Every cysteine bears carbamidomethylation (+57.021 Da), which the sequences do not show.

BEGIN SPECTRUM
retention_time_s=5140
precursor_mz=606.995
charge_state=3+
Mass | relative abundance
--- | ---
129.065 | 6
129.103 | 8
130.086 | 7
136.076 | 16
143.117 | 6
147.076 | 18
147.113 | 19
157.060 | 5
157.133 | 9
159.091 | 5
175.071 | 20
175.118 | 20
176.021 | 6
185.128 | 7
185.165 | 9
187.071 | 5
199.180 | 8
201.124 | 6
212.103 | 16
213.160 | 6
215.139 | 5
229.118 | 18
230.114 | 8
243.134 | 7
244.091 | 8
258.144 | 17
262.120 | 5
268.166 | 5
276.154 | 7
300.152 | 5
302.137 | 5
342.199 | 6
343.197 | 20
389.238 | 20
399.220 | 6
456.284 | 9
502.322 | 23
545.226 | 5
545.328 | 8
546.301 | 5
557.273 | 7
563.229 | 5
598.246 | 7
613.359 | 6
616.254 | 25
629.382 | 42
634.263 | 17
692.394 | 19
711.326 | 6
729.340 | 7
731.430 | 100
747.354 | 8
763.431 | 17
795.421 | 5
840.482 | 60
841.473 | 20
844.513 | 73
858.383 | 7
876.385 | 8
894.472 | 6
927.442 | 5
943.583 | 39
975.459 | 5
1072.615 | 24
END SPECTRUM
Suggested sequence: SSSATEALEVITQLLEK, 99%
Calculated monoisotopic mass: 1817.9622 Da | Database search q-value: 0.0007 | From protein: Secernin-2 (PSYICH_LOCUS9419, A0A9P0GGZ7) | Residues: 121-137 | Species: Psylliodes chrysocephalus | Neutral mass: 1817.963 Da | Residues whose order the peaks leave open: S3-E6, T12-Q13
Labelled peaks:
129.103	y1-H2O
130.086	y1-NH3
147.076	a2
147.113	y1
157.060	b2-H2O
157.133	int. AL-CO
175.071	b2
185.128	int. AL
185.165	int. VI-CO
201.124	int. EV-CO
212.103	int. TQ-H2O
213.160	int. VI
215.139	int. IT
229.118	int. EV
230.114	int. TQ
243.134	int. LE
244.091	b3-H2O
258.144	y2-H2O
276.154	y2
342.199	int. LEV
343.197	int. ITQ
389.238	y3
502.322	y4
545.226	b6-H2O
563.229	b6
613.359	y5-NH3
616.254	b7-H2O
634.263	b7
729.340	b8-H2O
731.430	y6
747.354	b8
844.513	y7
858.383	b9-H2O
876.385	b9
943.583	y8
975.459	b10
1072.615	y9

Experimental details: The sample was taken from Psylliodes chrysocephalus. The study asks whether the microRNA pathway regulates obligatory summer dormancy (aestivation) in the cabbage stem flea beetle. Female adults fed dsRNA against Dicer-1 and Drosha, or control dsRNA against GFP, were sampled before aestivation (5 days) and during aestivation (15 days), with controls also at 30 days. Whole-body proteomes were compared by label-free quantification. Recorded for this sample: material: whole body, adult females (pool of 4). Cleavage enzyme: trypsin. Acquisition details: instrument Q Exactive, fragmentation HCD.